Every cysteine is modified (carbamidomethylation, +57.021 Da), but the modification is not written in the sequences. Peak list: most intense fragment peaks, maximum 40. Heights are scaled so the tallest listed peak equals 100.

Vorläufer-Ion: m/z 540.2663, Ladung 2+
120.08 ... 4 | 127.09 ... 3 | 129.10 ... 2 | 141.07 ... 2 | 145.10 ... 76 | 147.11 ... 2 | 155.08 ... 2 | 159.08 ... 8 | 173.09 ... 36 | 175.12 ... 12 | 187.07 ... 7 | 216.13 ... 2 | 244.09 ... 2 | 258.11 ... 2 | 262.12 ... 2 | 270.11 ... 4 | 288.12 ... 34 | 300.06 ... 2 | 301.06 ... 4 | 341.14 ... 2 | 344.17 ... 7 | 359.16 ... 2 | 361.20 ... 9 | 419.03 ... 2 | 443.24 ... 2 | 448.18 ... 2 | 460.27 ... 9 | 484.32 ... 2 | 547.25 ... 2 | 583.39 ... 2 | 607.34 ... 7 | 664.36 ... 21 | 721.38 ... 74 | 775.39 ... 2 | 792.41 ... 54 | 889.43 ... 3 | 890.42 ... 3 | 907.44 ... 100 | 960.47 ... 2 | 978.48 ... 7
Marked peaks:
907.44 → y8
145.10 → a2
721.38 → y6
792.41 → y7
173.09 → b2
288.12 → b3
664.36 → y5
175.12 → y1
460.27 → y3
361.20 → y2
159.08 → internal-AD-CO
344.17 → y2-NH3
978.48 → y9
187.07 → internal-AD
607.34 → y4
120.08 → imm. F
270.11 → b3-H2O
890.42 → y8-NH3
889.43 → y8-H2O
244.09 → internal-DAG
359.16 → b4
262.12 → internal-GGF
443.24 → y3-NH3
258.11 → internal-ADA
341.14 → b4-H2O
155.08 → b2-H2O
775.39 → y7-NH3
960.47 → y9-H2O
Shortlist:
1. TADAGGFVWR | 0.99
Error: -1.4 ppm | Share of listed intensity explained: 95% | Cleavages seen: 9 of 9 | Precursor neutral mass: 1078.518 Da

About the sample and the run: Proteins were subjected to digestion with trypsin. Instrument | Orbitrap Fusion.